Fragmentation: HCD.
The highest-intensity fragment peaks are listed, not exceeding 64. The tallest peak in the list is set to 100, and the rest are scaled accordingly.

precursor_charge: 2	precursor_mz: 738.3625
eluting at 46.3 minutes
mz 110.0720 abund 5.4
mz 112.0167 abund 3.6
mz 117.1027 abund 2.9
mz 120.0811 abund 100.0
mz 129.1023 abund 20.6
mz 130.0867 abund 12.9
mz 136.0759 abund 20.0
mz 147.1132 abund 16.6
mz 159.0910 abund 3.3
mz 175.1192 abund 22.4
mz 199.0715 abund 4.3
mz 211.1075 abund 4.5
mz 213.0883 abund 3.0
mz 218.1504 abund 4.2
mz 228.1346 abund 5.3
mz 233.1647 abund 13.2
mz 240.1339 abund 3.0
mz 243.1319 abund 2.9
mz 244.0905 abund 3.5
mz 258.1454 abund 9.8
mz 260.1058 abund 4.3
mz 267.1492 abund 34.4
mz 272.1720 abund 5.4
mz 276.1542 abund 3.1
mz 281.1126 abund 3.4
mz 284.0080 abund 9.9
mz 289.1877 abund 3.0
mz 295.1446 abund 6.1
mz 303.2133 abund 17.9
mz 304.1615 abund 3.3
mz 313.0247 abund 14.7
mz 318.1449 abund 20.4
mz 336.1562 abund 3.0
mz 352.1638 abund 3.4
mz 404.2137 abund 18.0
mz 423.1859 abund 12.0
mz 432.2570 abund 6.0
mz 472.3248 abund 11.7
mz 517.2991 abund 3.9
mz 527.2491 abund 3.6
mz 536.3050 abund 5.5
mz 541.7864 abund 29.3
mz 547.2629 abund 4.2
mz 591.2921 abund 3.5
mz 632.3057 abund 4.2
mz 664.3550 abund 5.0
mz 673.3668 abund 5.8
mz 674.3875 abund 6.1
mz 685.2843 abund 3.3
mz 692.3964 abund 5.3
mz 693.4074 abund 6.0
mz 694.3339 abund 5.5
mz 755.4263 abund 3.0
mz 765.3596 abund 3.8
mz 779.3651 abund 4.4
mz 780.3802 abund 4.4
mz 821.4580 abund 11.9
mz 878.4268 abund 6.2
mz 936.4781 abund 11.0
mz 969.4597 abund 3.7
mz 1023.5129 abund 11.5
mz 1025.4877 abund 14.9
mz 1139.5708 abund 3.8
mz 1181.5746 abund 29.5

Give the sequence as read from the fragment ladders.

Taking the precursor at m/z 738.3625 with its charge of 2+, we get a neutral mass of 1474.710 Da.

y ions in order from the C-terminus, measured from water plus a proton (19.018):
y1 175.1192: +156.1014 = R
y2 303.2133: +128.0941 = K
y3 432.2570: +129.0437 = E
y ion 821.4580: +389.2010 = an open gap
y ion 936.4781: +115.0201 = D
y ion 1023.5129: +87.0348 = S
y ion 1181.5746: +158.0617 = a gap that could be A + S, or G + T
Last y ion to whole peptide (MH+): 294.14 = maybe F + F

b series, read from the N-terminus, beginning at a proton (1.007):
b2 295.1446: +294.1373 = maybe F + F
b3 352.1638: +57.0192 = G

From b 352.1638, y 1023.5129 and the neutral mass: 101.05 = T

Partial sequence: [294.1373 Da]GTSD[389.2010 Da]EKR.

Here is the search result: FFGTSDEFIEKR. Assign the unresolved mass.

FF weighs 294.137, for the gap of 294.1373.
EFI weighs 389.195, for the gap of 389.2010.
Peptide mass: 1474.709 Da (calculated).

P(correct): 99%
Marked peaks:
- Imm-F, 120.08
- y1, 175.12
- internal-EK-H2O, 240.13
- internal-IE, 243.13
- internal-EK, 258.15
- a2, 267.15
- b2, 295.14
- y2, 303.21
- b3, 352.16
- y3, 432.26
- y10++, 591.29
- y6, 821.46
- y7, 936.48
- y8, 1023.51
- y10, 1181.57